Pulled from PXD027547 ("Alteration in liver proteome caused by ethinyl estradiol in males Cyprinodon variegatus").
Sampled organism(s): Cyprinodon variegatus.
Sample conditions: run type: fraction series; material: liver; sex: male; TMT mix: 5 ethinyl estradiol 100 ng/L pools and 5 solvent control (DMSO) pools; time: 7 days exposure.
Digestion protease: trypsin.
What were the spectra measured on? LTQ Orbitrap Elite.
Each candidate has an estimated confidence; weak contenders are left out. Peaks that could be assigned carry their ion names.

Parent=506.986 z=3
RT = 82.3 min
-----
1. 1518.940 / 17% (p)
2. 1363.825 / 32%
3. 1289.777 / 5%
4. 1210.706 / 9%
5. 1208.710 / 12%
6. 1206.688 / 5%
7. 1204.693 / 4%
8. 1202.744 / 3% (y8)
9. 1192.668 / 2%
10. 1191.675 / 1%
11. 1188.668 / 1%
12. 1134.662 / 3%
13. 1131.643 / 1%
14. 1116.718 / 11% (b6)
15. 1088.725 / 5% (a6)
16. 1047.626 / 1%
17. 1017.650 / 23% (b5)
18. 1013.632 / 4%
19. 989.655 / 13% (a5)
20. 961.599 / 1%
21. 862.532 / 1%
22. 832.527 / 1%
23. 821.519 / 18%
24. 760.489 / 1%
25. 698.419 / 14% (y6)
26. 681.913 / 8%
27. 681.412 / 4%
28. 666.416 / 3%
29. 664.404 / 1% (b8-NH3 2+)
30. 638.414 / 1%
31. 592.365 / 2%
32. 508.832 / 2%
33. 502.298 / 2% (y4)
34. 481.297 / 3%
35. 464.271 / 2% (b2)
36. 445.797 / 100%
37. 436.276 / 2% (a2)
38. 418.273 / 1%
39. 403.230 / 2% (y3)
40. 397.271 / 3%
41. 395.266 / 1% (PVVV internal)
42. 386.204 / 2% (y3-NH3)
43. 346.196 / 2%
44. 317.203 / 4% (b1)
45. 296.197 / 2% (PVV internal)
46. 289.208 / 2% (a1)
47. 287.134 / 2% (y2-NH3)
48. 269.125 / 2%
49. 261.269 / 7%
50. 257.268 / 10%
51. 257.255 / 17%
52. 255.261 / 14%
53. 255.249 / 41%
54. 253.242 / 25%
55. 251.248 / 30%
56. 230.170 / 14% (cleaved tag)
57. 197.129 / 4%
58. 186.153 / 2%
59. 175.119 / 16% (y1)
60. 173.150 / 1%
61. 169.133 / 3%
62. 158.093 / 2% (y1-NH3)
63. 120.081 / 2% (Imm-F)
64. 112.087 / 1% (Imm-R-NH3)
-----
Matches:
1. (tmt)-SFK(tmt)PVVVER: 99%
Modifications: a TMT 6/10/11-plex tag on the N-terminus and a TMT 6/10/11-plex tag on K3
Formula: C65[13C]8H121N15[15N]2O17
Theoretical neutral mass: 1517.9335 Da
Share of listed intensity explained: 27%
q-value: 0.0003
Source protein: Neutral cholesterol ester hydrolase 1 (A0A3Q2DBA8)
Protein positions: 310-318
Protein's organism: Cyprinodon variegatus
Neutral mass: 1517.936 Da